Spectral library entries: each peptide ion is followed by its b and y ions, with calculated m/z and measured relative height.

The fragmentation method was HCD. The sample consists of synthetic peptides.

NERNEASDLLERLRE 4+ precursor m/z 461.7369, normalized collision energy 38
	148.060: 2 y(1)+
	244.093: 3 b(2)+
	287.177: 16 y(4)++
	304.162: 3 y(2)+
	322.143: 4 b(5)++
	351.698: 6 y(5)++
	400.194: 8 b(3)+
	408.240: 19 y(6)++
	417.246: 6 y(3)+
	464.782: 91 y(7)++
	514.237: 8 b(4)+
	515.233: 2 b(9)++
	522.296: 36 y(8)++
	534.285: 16 y(13)+++
	565.812: 100 y(9)++
	573.347: 2 y(4)+
	577.299: 10 y(14)+++
	601.330: 24 y(10)++
	643.279: 13 b(5)+
	665.852: 2 y(11)++
	722.873: 2 y(12)++

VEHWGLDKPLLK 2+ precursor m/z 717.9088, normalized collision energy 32
	147.113: 23 y(1)+
	260.197: 17 y(2)+
	366.177: 91 b(3)+
	470.334: 41 y(4)+
	535.324: 11 y(9)++
	552.257: 19 b(4)+
	598.429: 34 y(5)+
	603.853: 100 y(10)++
	609.278: 22 b(5)+
	644.856: 12 b(11)++
	668.375: 13 y(11)++
	722.362: 9 b(6)+
	826.540: 9 y(7)+
	837.389: 19 b(7)+
	883.561: 76 y(8)+
	965.484: 11 b(8)+
	1069.641: 57 y(9)+
	1206.699: 7 y(10)+

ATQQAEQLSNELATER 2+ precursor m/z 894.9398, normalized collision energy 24
	173.092: 3 b(2)+
	175.119: 12 y(1)+
	301.151: 7 b(3)+
	304.162: 14 y(2)+
	405.209: 36 y(3)+
	429.209: 23 b(4)+
	476.246: 39 y(4)+
	500.246: 32 b(5)+
	589.330: 18 y(5)+
	629.289: 20 b(6)+
	718.373: 12 y(6)+
	744.868: 9 y(13)++
	757.348: 17 b(7)+
	808.897: 18 y(14)++
	832.416: 26 y(7)+
	859.421: 3 y(15)++
	870.432: 28 b(8)+
	919.448: 100 y(8)+
	957.464: 6 b(9)+
	1032.532: 55 y(9)+
	1071.506: 2 b(10)+
	1160.591: 46 y(10)+
	1200.549: 9 b(11)+
	1289.633: 55 y(11)+
	1313.633: 7 b(12)+
	1360.670: 46 y(12)+
	1384.670: 6 b(13)+
	1485.718: 2 b(14)+
	1488.729: 19 y(13)+
	1616.787: 1 y(14)+

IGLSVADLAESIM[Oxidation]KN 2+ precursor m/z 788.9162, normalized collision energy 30
	133.061: 11 y(1)+
	171.113: 24 b(2)+
	261.156: 38 y(2)+
	284.197: 25 b(3)+
	371.229: 23 b(4)+
	408.191: 53 y(3)+
	470.297: 10 b(5)+
	521.275: 16 y(4)+
	541.334: 5 b(6)+
	608.307: 46 y(5)+
	656.361: 19 b(7)+
	722.889: 4 b(14)++
	737.350: 38 y(6)+
	769.445: 5 b(8)+
	808.387: 54 y(7)+
	840.483: 7 b(9)+
	921.471: 27 y(8)+
	969.525: 4 b(10)+
	1036.498: 50 y(9)+
	1056.557: 6 b(11)+
	1107.535: 100 y(10)+
	1206.604: 25 y(11)+
	1293.635: 37 y(12)+
	1463.741: 7 y(14)+

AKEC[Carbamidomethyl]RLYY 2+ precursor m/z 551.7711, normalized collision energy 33
	182.081: 14 y(1)+
	200.139: 13 b(2)+
	329.182: 4 b(3)+
	345.145: 6 y(2)+
	379.703: 2 b(6)++
	461.234: 10 b(7)++
	516.253: 25 y(7)++
	614.330: 3 y(4)+
	645.314: 6 b(5)+
	758.398: 6 b(6)+
	774.360: 33 y(5)+
	903.403: 100 y(6)+
	921.461: 8 b(7)+
	1031.498: 3 y(7)+

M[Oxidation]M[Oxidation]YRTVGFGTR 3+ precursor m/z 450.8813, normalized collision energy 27
	175.119: 7 y(1)+
	240.632: 10 y(4)++
	269.143: 3 y(5)++
	276.167: 3 y(2)+
	295.078: 6 b(2)+
	307.625: 5 b(4)++
	333.188: 38 y(3)+
	358.149: 13 b(5)++
	407.683: 5 b(6)++
	436.194: 4 b(7)++
	447.251: 14 y(8)++
	480.257: 20 y(4)+
	528.783: 84 y(9)++
	537.278: 100 y(5)+
	602.301: 27 y(10)++
	614.242: 1 b(4)+
	636.346: 5 y(6)+
	715.290: 8 b(5)+
	737.394: 5 y(7)+
	814.359: 1 b(6)+
	871.380: 4 b(7)+

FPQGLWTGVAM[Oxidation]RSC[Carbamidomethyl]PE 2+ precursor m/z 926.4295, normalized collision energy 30
	148.060: 9 y(1)+
	245.113: 100 y(2)+
	373.187: 32 b(3)+
	405.144: 13 y(3)+
	430.208: 53 b(4)+
	543.293: 66 b(5)+
	648.277: 19 y(5)+
	729.372: 26 b(6)+
	804.377: 28 b(14)++
	830.420: 11 b(7)+
	852.903: 42 b(15)++
	866.349: 40 y(7)+
	965.418: 19 y(8)+
	986.509: 15 b(9)+
	1022.439: 64 y(9)+
	1057.547: 8 b(10)+
	1123.487: 75 y(10)+
	1309.566: 77 y(11)+
	1422.650: 9 y(12)+
	1479.672: 30 y(13)+
	1607.730: 13 y(14)+

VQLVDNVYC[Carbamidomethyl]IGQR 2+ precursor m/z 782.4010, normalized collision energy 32
	175.119: 8 y(1)+
	228.134: 100 b(2)+
	303.178: 3 y(2)+
	341.218: 44 b(3)+
	360.199: 20 y(3)+
	440.287: 3 b(4)+
	473.283: 9 y(4)+
	555.314: 1 b(5)+
	633.314: 19 y(5)+
	669.357: 2 b(6)+
	768.425: 2 b(7)+
	796.377: 51 y(6)+
	895.445: 13 y(7)+
	1009.488: 28 y(8)+
	1124.515: 56 y(9)+
	1223.584: 37 y(10)+
	1336.668: 39 y(11)+

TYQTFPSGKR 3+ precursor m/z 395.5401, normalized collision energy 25
	175.119: 11 y(1)+
	265.118: 18 b(2)+
	272.664: 61 y(5)++
	346.198: 16 y(6)++
	360.235: 9 y(3)+
	393.177: 5 b(3)+
	396.722: 16 y(7)++
	447.267: 23 y(4)+
	460.751: 30 y(8)++
	494.225: 5 b(4)+
	542.283: 12 y(9)++
	544.320: 100 y(5)+
	691.389: 21 y(6)+
	792.436: 11 y(7)+

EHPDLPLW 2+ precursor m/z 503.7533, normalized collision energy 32
	205.097: 85 y(1)+
	267.109: 43 b(2)+
	318.181: 12 y(2)+
	345.166: 8 b(6)++
	364.162: 4 b(3)+
	415.234: 5 y(3)+
	479.188: 20 b(4)+
	592.273: 100 b(5)+
	689.325: 26 b(6)+
	802.409: 28 b(7)+

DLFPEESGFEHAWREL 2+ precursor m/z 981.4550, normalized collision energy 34
	132.102: 4 y(1)+
	229.118: 76 b(2)+
	376.187: 8 b(3)+
	417.246: 24 y(3)+
	603.325: 40 y(4)+
	616.296: 11 y(10)++
	674.362: 43 y(5)+
	680.818: 12 y(11)++
	745.339: 12 y(12)++
	793.865: 100 y(13)++
	811.421: 63 y(6)+
	867.400: 23 y(14)++
	940.464: 27 y(7)+
	1087.532: 12 y(8)+
	1144.553: 34 y(9)+
	1231.585: 43 y(10)+
	1360.628: 24 y(11)+
	1489.671: 10 y(12)+
	1586.723: 12 y(13)+

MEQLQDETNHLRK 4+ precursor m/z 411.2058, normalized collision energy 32
	147.113: 20 y(1)+
	261.090: 48 b(2)+
	277.182: 14 y(4)++
	303.214: 16 y(2)+
	334.204: 8 y(5)++
	384.727: 29 y(6)++
	389.149: 100 b(3)+
	416.298: 33 y(3)+
	449.249: 20 y(7)++
	502.233: 16 b(4)+
	506.762: 57 y(8)++
	553.357: 38 y(4)+
	667.400: 23 y(5)+
	768.448: 21 y(6)+

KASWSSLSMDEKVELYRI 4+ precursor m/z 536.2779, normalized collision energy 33
	132.102: 29 y(1)+
	200.139: 6 b(2)+
	237.129: 3 b(4)++
	287.171: 4 b(3)+
	288.203: 7 y(2)+
	424.219: 3 b(8)++
	451.266: 19 y(3)+
	460.782: 10 y(7)++
	473.251: 8 b(4)+
	525.303: 18 y(8)++
	560.283: 8 b(5)+
	564.350: 29 y(4)+
	582.817: 52 y(9)++
	619.313: 7 y(15)+++
	647.315: 42 b(6)+
	648.337: 47 y(10)++
	691.853: 100 y(11)++
	693.393: 57 y(5)+
	748.395: 15 y(12)++
	760.399: 13 b(7)+
	791.911: 7 y(13)++
	792.461: 52 y(6)+
	835.427: 3 y(14)++
	847.431: 7 b(8)+
	920.556: 16 y(7)+
	1049.599: 7 y(8)+
	1164.626: 10 y(9)+

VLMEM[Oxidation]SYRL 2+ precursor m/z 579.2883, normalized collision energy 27
	132.102: 2 y(1)+
	213.160: 46 b(2)+
	288.203: 4 y(2)+
	344.200: 3 b(3)+
	451.266: 4 y(3)+
	473.212: 35 y(7)++
	513.741: 4 b(8)++
	529.754: 16 y(8)++
	538.298: 12 y(4)+
	620.278: 2 b(5)+
	685.334: 22 y(5)+
	814.376: 43 y(6)+
	945.417: 100 y(7)+
	1058.501: 13 y(8)+